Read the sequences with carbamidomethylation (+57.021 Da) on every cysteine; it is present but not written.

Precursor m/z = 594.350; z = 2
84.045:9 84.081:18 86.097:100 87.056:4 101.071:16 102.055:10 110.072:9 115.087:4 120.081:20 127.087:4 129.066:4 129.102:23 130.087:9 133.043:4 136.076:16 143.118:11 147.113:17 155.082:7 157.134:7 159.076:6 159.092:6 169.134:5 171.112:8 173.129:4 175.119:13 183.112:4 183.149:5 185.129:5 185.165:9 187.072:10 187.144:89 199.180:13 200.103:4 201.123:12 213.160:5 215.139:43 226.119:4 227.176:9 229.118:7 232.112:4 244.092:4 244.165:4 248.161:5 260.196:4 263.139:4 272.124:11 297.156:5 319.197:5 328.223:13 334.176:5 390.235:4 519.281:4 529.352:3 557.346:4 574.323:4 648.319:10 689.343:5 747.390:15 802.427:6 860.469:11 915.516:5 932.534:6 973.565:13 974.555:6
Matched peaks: 86.097 (imm(L/I)) | 187.144 (a2) | 215.139 (b2) | 129.102 (y1-H2O) | 84.081 (imm(K-NH3)) | 147.113 (y1) | 747.390 (y7) | 973.565 (y9) | 328.223 (b3) | 199.180 (internal IL-CO) | 201.123 (internal VE-CO) | 860.469 (y8) | 272.124 (internal EAA) | 648.319 (y6) | 102.055 (imm(E)) | 130.087 (y1-NH3) | 84.045 (imm(E-H2O)) | 227.176 (internal IL) | 185.165 (internal LV-CO) | 229.118 (internal VE) | 248.161 (y2) | 319.197 (y3) | 213.160 (internal LV) | 519.281 (y5) | 390.235 (y4)
Leading candidate: TILLVEEAATK
How sure: secure, 99%
Mods: none | Elemental formula: C53H94N12O18 | Monoisotopic mass: 1186.6809 Da | Residues whose order the peaks leave open: T1-I2

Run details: Origin (species): Phaeocystis antarctica. Digestion enzyme: trypsin. Instrument of acquisition: Q Exactive.